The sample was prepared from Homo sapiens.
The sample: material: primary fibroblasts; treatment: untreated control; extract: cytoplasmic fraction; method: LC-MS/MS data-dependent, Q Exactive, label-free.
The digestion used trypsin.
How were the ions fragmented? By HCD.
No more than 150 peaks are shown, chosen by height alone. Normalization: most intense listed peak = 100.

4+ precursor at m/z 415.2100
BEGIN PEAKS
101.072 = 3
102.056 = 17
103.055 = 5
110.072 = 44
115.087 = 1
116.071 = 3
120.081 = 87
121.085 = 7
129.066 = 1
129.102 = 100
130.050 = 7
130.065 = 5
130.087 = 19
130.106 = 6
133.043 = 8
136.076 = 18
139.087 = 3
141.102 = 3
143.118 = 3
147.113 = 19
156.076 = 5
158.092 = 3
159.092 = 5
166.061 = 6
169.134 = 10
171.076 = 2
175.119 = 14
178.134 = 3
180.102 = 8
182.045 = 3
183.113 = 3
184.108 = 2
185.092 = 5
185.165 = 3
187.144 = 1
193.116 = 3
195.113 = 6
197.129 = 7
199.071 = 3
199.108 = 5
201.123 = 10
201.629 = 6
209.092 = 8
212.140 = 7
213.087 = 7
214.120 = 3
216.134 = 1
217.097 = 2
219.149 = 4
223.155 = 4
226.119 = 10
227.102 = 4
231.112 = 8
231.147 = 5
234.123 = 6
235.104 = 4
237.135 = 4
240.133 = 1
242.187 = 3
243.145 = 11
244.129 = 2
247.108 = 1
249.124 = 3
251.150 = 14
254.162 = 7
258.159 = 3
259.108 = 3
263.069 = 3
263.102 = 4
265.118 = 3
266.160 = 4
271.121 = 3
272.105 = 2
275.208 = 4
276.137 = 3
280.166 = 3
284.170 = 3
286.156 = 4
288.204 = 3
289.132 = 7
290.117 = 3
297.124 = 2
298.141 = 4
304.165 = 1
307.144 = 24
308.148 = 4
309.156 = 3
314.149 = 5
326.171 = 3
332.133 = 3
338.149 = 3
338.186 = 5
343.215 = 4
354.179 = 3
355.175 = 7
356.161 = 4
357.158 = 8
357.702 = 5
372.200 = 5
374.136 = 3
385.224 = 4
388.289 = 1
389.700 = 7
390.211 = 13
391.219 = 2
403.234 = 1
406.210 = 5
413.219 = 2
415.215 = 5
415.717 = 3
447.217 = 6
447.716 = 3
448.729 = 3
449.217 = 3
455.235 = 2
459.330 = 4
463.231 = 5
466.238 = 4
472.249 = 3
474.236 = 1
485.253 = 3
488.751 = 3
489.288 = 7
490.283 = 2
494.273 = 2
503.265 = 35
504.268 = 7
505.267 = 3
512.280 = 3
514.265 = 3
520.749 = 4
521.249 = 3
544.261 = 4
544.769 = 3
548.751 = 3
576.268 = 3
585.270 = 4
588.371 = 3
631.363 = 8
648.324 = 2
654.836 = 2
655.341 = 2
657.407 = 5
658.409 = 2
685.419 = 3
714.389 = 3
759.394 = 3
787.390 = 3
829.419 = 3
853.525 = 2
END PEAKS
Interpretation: NKFVEFDM(+15.99)KPVC(+57.02)K (very likely)
Modifications: oxidation on M8 and carbamidomethylation on C12 | Molecular formula: C74H116N18O21S2 | Theoretical neutral mass: 1656.8004 Da | Precursor error: +6.3 ppm | Precursor neutral mass: 1656.811 Da
Fragment ions: 102.056: imm E | 120.081: imm F | 121.085: imm F isotope | 129.102: y(1)-H2O | 130.087: y(1)-NH3 | 133.043: imm C(cam) | 147.113: y(1) | 226.119: b(2)-NH3 | 243.145: b(2) | 289.132: y(2)-H2O | 290.117: y(2)-NH3 | 307.144: y(2) | 308.148: y(2) isotope | 357.158: internal PVC(+57.02) | 357.702: y(6)-CH4SO++ | 372.200: b(3)-H2O | 389.700: y(6)++ | 390.211: b(3) | 406.210: y(3) | 415.215: y(7)-CH4SO++ | 415.717: y(7)-CH4SO++ isotope | 447.217: y(7)++ | 447.716: y(7)++ isotope | 472.249: b(4)-NH3 | 485.253: y(4)-H2O | 488.751: y(8)-CH4SO++ | 489.288: b(4) | 503.265: y(4) | 504.268: y(4) isotope | 505.267: y(4) 2nd isotope | 520.749: y(8)++ | 521.249: y(8)++ isotope | 576.268: y(9)-H2O++ | 585.270: y(9)++ | 631.363: y(5) | 829.419: y(7)-CH4SO